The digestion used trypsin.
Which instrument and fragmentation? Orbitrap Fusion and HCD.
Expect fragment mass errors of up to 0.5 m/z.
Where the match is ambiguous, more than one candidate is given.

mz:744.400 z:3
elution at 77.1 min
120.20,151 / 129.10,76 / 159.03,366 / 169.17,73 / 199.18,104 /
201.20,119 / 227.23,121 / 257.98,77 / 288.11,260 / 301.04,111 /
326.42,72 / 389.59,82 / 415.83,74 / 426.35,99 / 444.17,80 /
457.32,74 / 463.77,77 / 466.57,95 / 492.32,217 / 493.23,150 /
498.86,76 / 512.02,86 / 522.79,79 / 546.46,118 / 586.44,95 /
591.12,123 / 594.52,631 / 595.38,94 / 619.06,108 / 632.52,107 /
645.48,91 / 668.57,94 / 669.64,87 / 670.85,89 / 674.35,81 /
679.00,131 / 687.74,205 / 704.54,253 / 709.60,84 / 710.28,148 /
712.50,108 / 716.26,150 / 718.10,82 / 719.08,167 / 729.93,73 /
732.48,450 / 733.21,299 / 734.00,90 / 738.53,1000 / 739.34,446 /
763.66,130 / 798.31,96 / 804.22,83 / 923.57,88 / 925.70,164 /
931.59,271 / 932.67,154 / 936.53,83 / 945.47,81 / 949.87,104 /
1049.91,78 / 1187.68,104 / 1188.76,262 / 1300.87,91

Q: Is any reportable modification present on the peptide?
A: The answer is no.

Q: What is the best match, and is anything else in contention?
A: {"RTLALIAEGFVEPADGVPGYR": "99%"}

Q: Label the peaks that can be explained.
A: 492.32 [y4]; 763.66 [y7]; 931.59 [y9]; 466.57 [y9 2+]; 668.57 [b6]; 925.70 [b9]; 463.77 [b9 2+]; 586.44 [b11 2+]; 1300.87 [b12]; 129.10 [a1]; 738.53 [precursor-H2O 3+]; 120.20 [imm. F]; 932.67 [y9 M+1]